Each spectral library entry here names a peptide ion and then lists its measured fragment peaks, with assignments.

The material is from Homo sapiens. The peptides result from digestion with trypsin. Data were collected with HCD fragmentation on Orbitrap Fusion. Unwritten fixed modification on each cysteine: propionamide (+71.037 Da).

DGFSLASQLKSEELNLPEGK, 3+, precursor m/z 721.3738
[
Masse 173.056 Int. 8 = b2
Masse 173.129 Int. 12 = int(SL-CO)
Masse 175.120 Int. 8
Masse 201.124 Int. 12 = int(SL)
Masse 204.135 Int. 32 = y2
Masse 216.099 Int. 14 = int(SQ)
Masse 217.099 Int. 5 = int(FS-H2O)
Masse 227.103 Int. 8 = int(PE)
Masse 235.108 Int. 7 = int(FS)
Masse 242.187 Int. 6 = int(LK)
Masse 269.125 Int. 5 = int(ASQ-H2O)
Masse 274.120 Int. 7
Masse 284.125 Int. 6 = int(PEG)
Masse 287.136 Int. 10 = int(ASQ)
Masse 292.130 Int. 6 = a3
Masse 315.167 Int. 7 = y3-H2O
Masse 320.125 Int. 18 = b3
Masse 329.183 Int. 6 = y6++
Masse 333.179 Int. 6 = y3
Masse 389.146 Int. 19 = b4-H2O
Masse 400.221 Int. 7 = int(LASQ)
Masse 407.158 Int. 9 = b4
Masse 412.223 Int. 9 = y4-H2O
Masse 430.231 Int. 100 = y4
Masse 543.315 Int. 15 = y5
Masse 624.384 Int. 16
Masse 657.358 Int. 14 = y6
Masse 770.451 Int. 8 = y7
Masse 786.421 Int. 11 = y14++
Masse 814.434 Int. 7
Masse 821.936 Int. 14 = y15++
Masse 878.484 Int. 9 = y16++
Masse 899.487 Int. 8 = y8
Masse 921.995 Int. 13 = y17++
Masse 922.497 Int. 18 = y17++ isotope
Masse 1028.526 Int. 7 = y9
Masse 1115.561 Int. 24 = y10
Masse 1213.641 Int. 6
Masse 1243.656 Int. 11 = y11
Masse 1356.737 Int. 5 = y12
]
Conf.: 99%